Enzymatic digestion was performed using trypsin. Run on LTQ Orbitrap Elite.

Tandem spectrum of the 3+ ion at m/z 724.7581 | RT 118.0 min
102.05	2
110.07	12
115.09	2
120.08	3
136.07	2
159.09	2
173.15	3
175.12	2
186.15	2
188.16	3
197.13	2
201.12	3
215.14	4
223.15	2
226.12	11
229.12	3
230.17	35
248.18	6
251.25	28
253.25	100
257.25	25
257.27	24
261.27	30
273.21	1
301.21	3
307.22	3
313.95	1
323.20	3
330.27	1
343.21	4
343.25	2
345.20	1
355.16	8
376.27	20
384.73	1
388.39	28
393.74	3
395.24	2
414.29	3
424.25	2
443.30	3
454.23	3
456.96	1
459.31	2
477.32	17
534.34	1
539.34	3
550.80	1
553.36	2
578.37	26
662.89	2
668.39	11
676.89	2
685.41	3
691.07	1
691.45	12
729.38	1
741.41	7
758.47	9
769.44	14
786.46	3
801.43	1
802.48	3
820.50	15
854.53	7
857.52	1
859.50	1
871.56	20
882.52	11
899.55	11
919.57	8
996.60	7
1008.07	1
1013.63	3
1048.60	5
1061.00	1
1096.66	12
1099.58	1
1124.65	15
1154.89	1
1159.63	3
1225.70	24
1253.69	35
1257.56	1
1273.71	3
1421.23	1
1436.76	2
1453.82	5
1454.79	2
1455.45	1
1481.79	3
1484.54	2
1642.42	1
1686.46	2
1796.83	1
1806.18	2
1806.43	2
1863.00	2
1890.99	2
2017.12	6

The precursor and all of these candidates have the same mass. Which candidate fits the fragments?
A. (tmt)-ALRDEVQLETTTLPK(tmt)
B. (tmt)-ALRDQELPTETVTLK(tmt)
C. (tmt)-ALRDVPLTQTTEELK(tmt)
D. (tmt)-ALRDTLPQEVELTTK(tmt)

D; (tmt)-ALRDTLPQEVELTTK(tmt). b and y ions that find a matching peak: 5 for A, 7 for B, 6 for C and 20 for D.

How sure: 0.99
Peak identities: 102.05 imm E | 230.17 whole tag | 273.21 a1 | 301.21 b1 | 343.21 b4++ | 355.16 internal PQE | 376.27 y1 | 384.73 b5-H2O++ | 393.74 b5++ | 414.29 b2 | 454.23 internal PQEV | 459.31 y2-H2O | 477.32 y2 | 553.36 b3-NH3 | 578.37 y3 | 668.39 b4-NH3 | 676.89 b10++ | 685.41 b4 | 691.45 y4 | 741.41 b11++ | 758.47 a5 | 769.44 b5-NH3 | 786.46 b5 | 802.48 y5-H2O | 820.50 y5 | 871.56 a6 | 882.52 b6-NH3 | 899.55 b6 | 919.57 y6 | 996.60 b7 | 1048.60 y7 | 1096.66 a8 | 1124.65 b8 | 1159.63 y8-NH3 | 1225.70 a9 | 1253.69 b9 | 1273.71 y9